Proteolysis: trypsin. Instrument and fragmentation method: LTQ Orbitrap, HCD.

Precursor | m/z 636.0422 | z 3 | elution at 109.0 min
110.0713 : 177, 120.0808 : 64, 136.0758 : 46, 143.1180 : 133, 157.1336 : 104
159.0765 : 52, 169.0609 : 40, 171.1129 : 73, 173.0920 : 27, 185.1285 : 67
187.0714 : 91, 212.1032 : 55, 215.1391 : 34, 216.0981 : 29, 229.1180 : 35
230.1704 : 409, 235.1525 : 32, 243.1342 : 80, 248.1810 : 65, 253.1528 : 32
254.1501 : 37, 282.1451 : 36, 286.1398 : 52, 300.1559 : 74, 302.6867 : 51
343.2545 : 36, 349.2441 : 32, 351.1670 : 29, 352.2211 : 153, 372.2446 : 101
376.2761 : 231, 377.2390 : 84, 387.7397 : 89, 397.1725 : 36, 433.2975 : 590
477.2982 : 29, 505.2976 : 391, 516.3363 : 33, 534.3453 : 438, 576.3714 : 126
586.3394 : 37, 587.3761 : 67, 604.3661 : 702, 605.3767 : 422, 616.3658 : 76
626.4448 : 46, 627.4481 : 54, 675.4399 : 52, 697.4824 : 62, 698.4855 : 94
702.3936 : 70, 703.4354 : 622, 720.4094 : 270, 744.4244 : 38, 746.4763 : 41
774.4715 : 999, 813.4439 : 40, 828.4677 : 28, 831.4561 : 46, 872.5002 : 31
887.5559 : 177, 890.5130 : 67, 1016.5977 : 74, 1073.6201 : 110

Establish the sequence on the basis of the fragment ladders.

Precursor m/z 636.0422 at 3+ works out to 1905.105 Da neutral mass.

The y series goes from the C-terminus, and its starting value is water plus a proton (19.018):
y1 376.2761: +357.2583 = K(+229.16)
y2 433.2975: +57.0214 = G
y3 534.3453: +101.0478 = T
y4 605.3767: +71.0314 = A
y5 720.4094: +115.0327 = D
y7 890.5130: +170.1036 = a gap that fits A + V, or G + L/I (order open)
What is left from the last y ion to MH+: 1015.60 = a gap of unknown composition

b ladder as read from the N-terminus, with a proton (1.007) as the base:
b1 377.2390: +376.2317 = F with the terminal +229.16
b2 505.2976: +128.0586 = Q
b3 604.3661: +99.0685 = V
b4 703.4354: +99.0693 = V
b5 774.4715: +71.0361 = A
b6 887.5559: +113.0844 = L/I
b7 1016.5977: +129.0418 = E
b8 1073.6201: +57.0224 = G

From b 1073.6201, y 720.4094 and the neutral mass: 113.09 = L/I

The match is [TMT6plex]-FQVVAIEGLDATGK[TMT6plex] (calculated mass 1905.098 Da). Caveat: nothing in these steps tells L from I.

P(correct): 0.99
Interpreted peaks: Imm-F 120.0808 | internal VA-CO 143.1180 | internal AI-CO 157.1336 | internal TG 159.0765 | internal EG-H2O 169.0609 | internal VA 171.1129 | internal AT 173.0920 | internal AI 185.1285 | internal EG 187.0714 | internal IE-CO 215.1391 | internal LD 229.1180 | whole tag 230.1704 | internal IE 243.1342 | internal IEG-H2O 282.1451 | internal GLD 286.1398 | internal IEG 300.1559 | a1+ 349.2441 | y1+ 376.2761 | b1+ 377.2390 | y2+ 433.2975 | a2+ 477.2982 | b2+ 505.2976 | y3-H2O+ 516.3363 | y3+ 534.3453 | a3+ 576.3714 | y4-H2O+ 587.3761 | b3+ 604.3661 | y4+ 605.3767 | a4+ 675.4399 | y5-H2O+ 702.3936 | b4+ 703.4354 | y5+ 720.4094 | a5+ 746.4763 | b5+ 774.4715 | y7-H2O+ 872.5002 | b6+ 887.5559 | y7+ 890.5130 | b7+ 1016.5977 | b8+ 1073.6201